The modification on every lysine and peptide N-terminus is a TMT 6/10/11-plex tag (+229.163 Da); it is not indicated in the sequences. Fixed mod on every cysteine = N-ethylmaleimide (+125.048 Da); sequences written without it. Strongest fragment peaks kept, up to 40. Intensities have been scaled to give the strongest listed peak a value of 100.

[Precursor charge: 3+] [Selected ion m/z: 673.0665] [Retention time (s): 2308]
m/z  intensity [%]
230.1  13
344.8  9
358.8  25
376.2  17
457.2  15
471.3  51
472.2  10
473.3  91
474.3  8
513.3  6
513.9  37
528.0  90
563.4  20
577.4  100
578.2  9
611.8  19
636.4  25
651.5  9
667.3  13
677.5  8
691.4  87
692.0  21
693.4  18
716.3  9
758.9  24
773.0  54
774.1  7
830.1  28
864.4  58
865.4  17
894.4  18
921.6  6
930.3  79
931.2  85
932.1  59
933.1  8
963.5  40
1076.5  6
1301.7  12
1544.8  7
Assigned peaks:
- y1 +K, 376.2
- y2 +P, 473.3
- y3 +Y, 636.4
- y4 +C, 864.4
- y5 +V, 963.5
- y6 +I, 1076.5
- y8 +PQ, 1301.7
- y8++, 651.5
- y9++ +K, 830.1
- b2 +EK, 716.3
- b2++, 358.8
- b4++ +PQ, 471.3
- b5++ +I, 528.0
- b6++ +V, 577.4
- b7++ +C, 691.4
- b8 +Y, 1544.8
- b8++, 773.0
- parent-H2O+++, 667.3
- y2 isotope, 474.3
- y4 isotope, 865.4
Suggested sequence: EKPQIVCYPK (99%)
Elemental formula: C85[13C]12H156N17[15N]3O23S
Calculated mass: 2016.1687 Da
Precursor error: +4.5 ppm
Explained intensity: 61%
From protein: Acyl-coenzyme A thioesterase 5 (Acot5, Q6Q2Z6)
Residues: 348-357
Species: Mus musculus
Measured neutral mass: 2016.178 Da
Order not fixed by the main ion series: P3-Q4

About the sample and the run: Organism: Mus musculus. Tissue homogenized with TCEP and iodoacetamide or NEM alkylation, LysC/trypsin digestion, C18 SPE; nanoLC C18 180 min gradient, data-dependent MS/MS on Orbitrap (Fusion/Velos), some experiments with TMT SPS-MS3 quantitation. Protein digestion was performed with trypsin. Fragmentation: CID; instrument: LTQ Orbitrap Velos. Fragment m/z values are accurate only to about 0.5.